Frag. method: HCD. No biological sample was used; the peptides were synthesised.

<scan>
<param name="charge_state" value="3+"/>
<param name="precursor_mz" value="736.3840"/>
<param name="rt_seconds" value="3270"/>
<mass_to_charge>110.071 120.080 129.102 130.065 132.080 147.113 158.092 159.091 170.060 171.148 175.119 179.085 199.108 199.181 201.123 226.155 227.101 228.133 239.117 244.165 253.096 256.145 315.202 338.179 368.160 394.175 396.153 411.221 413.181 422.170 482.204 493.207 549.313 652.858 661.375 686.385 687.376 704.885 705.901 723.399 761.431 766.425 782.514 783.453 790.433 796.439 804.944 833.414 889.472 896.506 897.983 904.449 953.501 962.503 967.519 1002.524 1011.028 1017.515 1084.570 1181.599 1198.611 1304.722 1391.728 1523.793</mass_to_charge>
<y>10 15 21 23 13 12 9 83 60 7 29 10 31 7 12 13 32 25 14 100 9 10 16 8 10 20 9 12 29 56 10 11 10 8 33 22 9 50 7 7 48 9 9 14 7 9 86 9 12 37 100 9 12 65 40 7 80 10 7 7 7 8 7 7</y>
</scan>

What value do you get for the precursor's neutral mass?
The neutral mass is 2206.130 Da, from (m/z − 1.00728) × 3.

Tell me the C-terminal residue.
It is arginine (R).

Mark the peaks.
120.080 imm F, 158.092 y1-NH3, 159.091 imm W, 175.119 y1, 199.108 int. PT, 201.123 int. SL, 227.101 int. PE, 256.145 a2, 413.181 b3, 652.858 y12-NH3++, 661.375 y12++, 704.885 y13++, 761.431 y14++, 766.425 y7-NH3, 783.453 y7, 796.439 y15-NH3++, 804.944 y15++, 889.472 y16-NH3++, 897.983 y16++, 953.501 y17-H2O++, 962.503 y17++, 1002.524 y18-NH3++, 1011.028 y18++, 1304.722 y12-NH3, 1391.728 y13-NH3

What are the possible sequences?
WPEWSLSPTRPSPPPLGFR [confident, 99%]

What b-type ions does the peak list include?
b3.

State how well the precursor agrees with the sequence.
With a calculated m/z of 736.3847, the error comes to -1.0 ppm.

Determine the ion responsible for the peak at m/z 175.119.
You are looking at y1 at m/z 175.119, which corresponds to the last residue (R), charge 1+.

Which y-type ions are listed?
y1, y7, y12, y13, y14, y15, y16, y17 and y18.